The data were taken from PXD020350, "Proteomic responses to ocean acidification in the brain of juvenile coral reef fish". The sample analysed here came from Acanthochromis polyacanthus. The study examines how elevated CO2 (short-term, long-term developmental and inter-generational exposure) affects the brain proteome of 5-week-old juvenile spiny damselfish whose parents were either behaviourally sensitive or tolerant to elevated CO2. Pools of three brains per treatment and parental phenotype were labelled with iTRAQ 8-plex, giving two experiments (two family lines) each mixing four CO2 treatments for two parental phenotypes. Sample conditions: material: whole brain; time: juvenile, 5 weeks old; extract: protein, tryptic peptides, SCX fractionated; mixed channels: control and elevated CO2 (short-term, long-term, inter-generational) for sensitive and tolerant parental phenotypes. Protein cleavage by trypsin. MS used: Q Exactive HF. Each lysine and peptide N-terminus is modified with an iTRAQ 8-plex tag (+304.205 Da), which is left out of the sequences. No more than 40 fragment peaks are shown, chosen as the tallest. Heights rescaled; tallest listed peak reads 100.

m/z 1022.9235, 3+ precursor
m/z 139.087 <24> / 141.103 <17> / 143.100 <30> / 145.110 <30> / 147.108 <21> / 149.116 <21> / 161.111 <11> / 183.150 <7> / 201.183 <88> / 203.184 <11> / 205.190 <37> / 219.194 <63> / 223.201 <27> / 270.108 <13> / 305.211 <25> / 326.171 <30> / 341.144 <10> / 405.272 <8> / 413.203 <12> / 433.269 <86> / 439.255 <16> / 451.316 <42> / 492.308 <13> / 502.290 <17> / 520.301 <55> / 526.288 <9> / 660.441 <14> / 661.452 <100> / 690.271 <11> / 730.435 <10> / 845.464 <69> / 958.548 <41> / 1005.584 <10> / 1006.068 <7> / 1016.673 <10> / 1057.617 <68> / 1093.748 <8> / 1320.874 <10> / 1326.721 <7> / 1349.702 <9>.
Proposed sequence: QSPIDIVPGDASFDGGLKPLK (confidence 99%)
PTMs: only the fixed ones; Molecular formula: C118[13C]21H228N33[15N]3O40; Theoretical neutral mass: 3065.7529 Da; Mass error: -1.4 ppm; Explained intensity: 59%; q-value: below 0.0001; Protein match: Carbonic anhydrase (A0A3Q1FGY0); Protein positions: 28-48; Taxon: Acanthochromis polyacanthus; Precursor neutral mass: 3065.749 Da; Order not shown by the fragments: P3-I4, P8-D10, A11-D14, G15-L17, P19-L20
Fragment matches: 661.452 -> y3; 433.269 -> b1; 845.464 -> b5; 1057.617 -> b7; 520.301 -> b2; 451.316 -> y1; 958.548 -> b6; 326.171 -> internal-PID; 305.211 -> intact tag; 502.290 -> b2-H2O; 439.255 -> internal-PIDI; 492.308 -> a2; 270.108 -> internal-PGD; 413.203 -> internal-SPID; 1320.874 -> y7; 1005.584 -> y14^2+; 341.144 -> internal-PGDA; 730.435 -> b4; 1093.748 -> y4; 405.272 -> a1; 1326.721 -> b10